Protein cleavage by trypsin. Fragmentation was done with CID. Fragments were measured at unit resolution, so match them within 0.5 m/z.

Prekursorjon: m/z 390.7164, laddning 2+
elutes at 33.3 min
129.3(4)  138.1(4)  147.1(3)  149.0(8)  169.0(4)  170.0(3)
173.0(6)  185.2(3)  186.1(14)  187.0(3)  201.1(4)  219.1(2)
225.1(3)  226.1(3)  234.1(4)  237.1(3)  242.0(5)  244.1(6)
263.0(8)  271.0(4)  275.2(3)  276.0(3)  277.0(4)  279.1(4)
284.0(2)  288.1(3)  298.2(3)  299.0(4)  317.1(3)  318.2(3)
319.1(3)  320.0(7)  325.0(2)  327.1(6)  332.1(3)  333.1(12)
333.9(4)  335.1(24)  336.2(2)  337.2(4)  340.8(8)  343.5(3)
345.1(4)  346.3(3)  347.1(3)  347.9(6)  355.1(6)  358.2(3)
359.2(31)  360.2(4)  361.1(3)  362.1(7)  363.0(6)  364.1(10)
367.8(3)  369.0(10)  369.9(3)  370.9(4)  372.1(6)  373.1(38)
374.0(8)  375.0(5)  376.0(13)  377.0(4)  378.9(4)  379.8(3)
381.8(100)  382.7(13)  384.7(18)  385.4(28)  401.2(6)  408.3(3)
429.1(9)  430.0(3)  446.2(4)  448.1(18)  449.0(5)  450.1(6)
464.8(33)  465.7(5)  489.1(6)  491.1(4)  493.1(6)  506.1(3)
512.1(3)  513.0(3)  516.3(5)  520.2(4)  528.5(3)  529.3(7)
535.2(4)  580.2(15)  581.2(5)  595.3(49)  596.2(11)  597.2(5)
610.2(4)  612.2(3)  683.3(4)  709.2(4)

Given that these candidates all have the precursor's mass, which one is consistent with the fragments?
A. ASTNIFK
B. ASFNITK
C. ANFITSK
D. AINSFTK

C. Compare the matched b and y ions: 4 for A, 4 for B, 12 for C and 7 for D.

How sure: near certain, 99%
Assigned peaks: {"147.1": "y1", "169.0": "b2-NH3", "186.1": "b2", "234.1": "y2", "333.1": "b3", "335.1": "y3", "381.8": "parent-H2O++", "429.1": "b4-NH3", "430.0": "b4-NH3 M+1", "446.2": "b4", "448.1": "y4", "449.0": "y4 M+1", "595.3": "y5", "596.2": "y5 M+1"}